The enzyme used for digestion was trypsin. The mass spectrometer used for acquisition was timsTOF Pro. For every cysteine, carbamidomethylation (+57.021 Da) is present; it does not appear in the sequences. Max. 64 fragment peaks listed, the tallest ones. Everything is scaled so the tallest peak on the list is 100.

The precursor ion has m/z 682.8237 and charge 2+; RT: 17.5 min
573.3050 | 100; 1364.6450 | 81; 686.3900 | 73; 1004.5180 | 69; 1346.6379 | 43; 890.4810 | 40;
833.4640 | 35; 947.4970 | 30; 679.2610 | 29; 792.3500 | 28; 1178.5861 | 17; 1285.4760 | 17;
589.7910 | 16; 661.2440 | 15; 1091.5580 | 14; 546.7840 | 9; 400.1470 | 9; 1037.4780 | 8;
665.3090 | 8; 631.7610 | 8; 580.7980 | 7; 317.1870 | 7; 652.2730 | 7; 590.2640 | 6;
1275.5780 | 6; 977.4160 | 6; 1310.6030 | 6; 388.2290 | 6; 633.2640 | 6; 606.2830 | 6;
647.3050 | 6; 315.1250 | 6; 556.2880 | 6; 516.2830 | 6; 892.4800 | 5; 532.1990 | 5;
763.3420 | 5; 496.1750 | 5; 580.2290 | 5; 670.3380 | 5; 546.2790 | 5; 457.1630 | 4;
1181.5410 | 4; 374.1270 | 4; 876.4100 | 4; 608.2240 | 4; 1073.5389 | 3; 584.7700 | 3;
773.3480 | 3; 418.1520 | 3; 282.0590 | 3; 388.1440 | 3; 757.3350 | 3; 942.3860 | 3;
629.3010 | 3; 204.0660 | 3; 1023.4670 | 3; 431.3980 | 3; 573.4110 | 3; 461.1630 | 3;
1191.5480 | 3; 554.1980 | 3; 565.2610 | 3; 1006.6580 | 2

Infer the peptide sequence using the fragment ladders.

Taking the precursor at m/z 682.8237 with its charge of 2+, we get a neutral mass of 1363.633 Da.

y ions: C-terminus first, starting mass water plus a proton (19.018):
y 317.1870: +298.1692 = an unread stretch
y 388.2290: +71.0420 = A
y 516.2830: +128.0540 = Q
y 573.3050: +57.0220 = G
y 686.3900: +113.0850 = L/I
y 833.4640: +147.0740 = F
y 890.4810: +57.0170 = G
y 947.4970: +57.0160 = G
y 1004.5180: +57.0210 = G
y 1091.5580: +87.0400 = S
y 1178.5861: +87.0281 = S
What is left from the last y ion to MH+: 186.05 = possibly A + D, or E + G (order not shown)

b series, read from the N-terminus, starting from a proton (1.007):
b 418.1520: +417.1447 = an unread stretch
b 532.1990: +114.0470 = a gap consistent with N, or G + G
b 679.2610: +147.0620 = F
b 792.3500: +113.0890 = L/I
b 977.4160: +185.0660 = possibly A + N, or G + Q (order not shown)

What the steps support is (186.05 Da)SSGGGFLGQA(298.1692 Da); they leave the rest open. I and L are not distinguished.

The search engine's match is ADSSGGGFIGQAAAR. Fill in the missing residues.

- AD: calculated 186.064, observed 186.05
- AAR: calculated 298.175, observed 298.1692
The whole peptide comes to 1363.648 Da, against 1363.633 measured.

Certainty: secure
Fragment annotation:
y3 317.1870
y4 388.2290
y5 516.2830
y6 573.3050
y7 686.3900
y8 833.4640
y9 890.4810
y10 947.4970
y11 1004.5180
y12 1091.5580
y12^2+ 546.2790
y13 1178.5861
y13^2+ 589.7910
y14^2+ 647.3050
b5 418.1520
b7 532.1990
b8 679.2610
b9 792.3500
b11 977.4160
y6-17 556.2880
y12-18 1073.5389
y13-18^2+ 580.7980
y14-18 1275.5780
b5-18 400.1470
b6-18 457.1630
b8-18 661.2440
precursor 1364.6450